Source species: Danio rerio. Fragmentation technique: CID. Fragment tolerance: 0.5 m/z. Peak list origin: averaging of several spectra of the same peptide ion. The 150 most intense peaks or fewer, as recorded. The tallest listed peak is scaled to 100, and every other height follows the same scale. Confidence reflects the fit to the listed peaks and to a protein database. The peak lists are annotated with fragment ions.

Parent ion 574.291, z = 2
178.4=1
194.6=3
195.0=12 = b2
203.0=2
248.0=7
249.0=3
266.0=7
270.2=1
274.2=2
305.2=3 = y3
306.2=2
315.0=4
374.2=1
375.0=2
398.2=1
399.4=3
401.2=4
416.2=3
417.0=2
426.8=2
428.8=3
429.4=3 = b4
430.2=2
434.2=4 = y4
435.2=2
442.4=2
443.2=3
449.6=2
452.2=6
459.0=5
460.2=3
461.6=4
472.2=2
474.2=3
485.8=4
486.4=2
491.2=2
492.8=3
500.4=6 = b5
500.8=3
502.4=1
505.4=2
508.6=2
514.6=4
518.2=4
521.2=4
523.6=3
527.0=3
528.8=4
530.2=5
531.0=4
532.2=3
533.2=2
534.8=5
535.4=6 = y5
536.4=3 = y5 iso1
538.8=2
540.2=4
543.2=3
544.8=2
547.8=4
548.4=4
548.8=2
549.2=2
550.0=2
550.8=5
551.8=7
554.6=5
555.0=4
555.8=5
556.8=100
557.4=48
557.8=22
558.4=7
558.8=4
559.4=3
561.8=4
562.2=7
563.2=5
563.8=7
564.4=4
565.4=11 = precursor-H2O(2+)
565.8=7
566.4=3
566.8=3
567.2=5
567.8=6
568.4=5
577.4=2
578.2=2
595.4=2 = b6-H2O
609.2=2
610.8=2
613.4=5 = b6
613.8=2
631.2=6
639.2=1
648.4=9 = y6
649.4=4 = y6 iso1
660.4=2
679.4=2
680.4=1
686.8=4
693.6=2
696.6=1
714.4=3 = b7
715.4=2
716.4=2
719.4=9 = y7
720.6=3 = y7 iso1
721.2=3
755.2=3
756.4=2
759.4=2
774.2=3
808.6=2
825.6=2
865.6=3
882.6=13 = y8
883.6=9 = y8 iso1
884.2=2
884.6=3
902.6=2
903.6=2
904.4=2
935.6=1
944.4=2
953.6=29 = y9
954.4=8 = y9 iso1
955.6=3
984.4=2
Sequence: GHAYAITETGK [firm, 99%]
Modifications: none | Elemental formula: C50H78N14O17 | Calculated mass: 1146.5669 Da | Backbone bonds with an ion: 7 of 10